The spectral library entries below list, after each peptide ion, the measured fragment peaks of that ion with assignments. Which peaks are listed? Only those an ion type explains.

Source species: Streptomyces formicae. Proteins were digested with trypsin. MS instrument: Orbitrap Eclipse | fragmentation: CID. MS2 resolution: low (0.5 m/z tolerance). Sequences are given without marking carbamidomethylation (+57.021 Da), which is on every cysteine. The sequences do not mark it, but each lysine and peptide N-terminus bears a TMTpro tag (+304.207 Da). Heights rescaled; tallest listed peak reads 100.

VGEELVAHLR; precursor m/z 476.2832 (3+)
1) <175.10, 5> = y1
2) <213.11, 10> = y3^2+
3) <248.67, 9> = y4^2+
4) <288.12, 14> = y2
5) <298.16, 19> = y5^2+
6) <354.66, 14> = y6^2+
7) <404.30, 12> = b1
8) <416.70, 22> = b5^2+
9) <419.17, 10> = y7^2+
10) <425.22, 38> = y3
11) <426.11, 13> = y3 isotope
12) <433.25, 9> = a2
13) <461.31, 9> = b2
14) <466.24, 5> = b6^2+
15) <470.46, 20> = prec-H2O^3+
16) <496.25, 100> = y4
17) <570.78, 17> = b8^2+
18) <590.38, 21> = b3
19) <591.38, 11> = b3 isotope
20) <595.37, 45> = y5
21) <626.80, 5> = b9^2+
22) <708.43, 9> = y6
23) <719.37, 80> = b4
24) <720.38, 48> = b4 isotope
25) <832.39, 46> = b5
26) <833.37, 31> = b5 isotope
Conf.: high

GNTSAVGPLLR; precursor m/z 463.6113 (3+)
1) <175.03, 5> = y1
2) <327.71, 18> = y6^2+
3) <359.17, 52> = b5-H2O^2+
4) <363.25, 8> = y7^2+
5) <368.16, 35> = b5^2+
6) <417.73, 100> = b6^2+
7) <446.29, 78> = b7^2+
8) <457.49, 9> = y9^2+
9) <498.34, 52> = y4
10) <555.34, 78> = y5
11) <556.26, 24> = y5 isotope
12) <608.25, 12> = b10^2+
13) <646.43, 7> = b4-H2O
14) <654.43, 38> = y6
15) <655.39, 9> = y6 isotope
16) <725.55, 13> = y7
17) <735.39, 38> = b5
18) <736.44, 8> = b5 isotope
Conf.: high